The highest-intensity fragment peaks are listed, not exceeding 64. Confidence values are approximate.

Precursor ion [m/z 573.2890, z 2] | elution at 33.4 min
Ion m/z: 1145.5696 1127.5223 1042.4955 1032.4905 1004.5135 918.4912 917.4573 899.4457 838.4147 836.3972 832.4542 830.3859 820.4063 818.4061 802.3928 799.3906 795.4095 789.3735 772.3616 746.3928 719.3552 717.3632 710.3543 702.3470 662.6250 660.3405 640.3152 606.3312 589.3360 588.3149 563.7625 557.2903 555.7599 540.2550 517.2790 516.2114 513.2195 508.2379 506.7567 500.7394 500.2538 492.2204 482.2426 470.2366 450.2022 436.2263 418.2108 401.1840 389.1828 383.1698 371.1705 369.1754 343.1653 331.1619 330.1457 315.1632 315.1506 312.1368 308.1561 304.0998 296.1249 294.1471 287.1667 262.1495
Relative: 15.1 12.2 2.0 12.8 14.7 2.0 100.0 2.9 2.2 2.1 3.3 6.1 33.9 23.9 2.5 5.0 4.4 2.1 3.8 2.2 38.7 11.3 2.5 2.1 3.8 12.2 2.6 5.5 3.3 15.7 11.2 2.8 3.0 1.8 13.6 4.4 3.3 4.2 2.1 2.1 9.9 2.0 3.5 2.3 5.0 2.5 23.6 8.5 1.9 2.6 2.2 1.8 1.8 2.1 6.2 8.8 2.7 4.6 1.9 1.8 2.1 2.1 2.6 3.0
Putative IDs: not identified
Observed mass: 1144.563 Da

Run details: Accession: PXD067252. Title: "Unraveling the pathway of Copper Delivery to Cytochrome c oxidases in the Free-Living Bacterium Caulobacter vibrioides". The origin of the sample is Caulobacter vibrioides NA1000. Sample details: strain: NA1000; material: whole cells. Proteins were subjected to digestion with trypsin. Mass spectrometer: timsTOF Pro.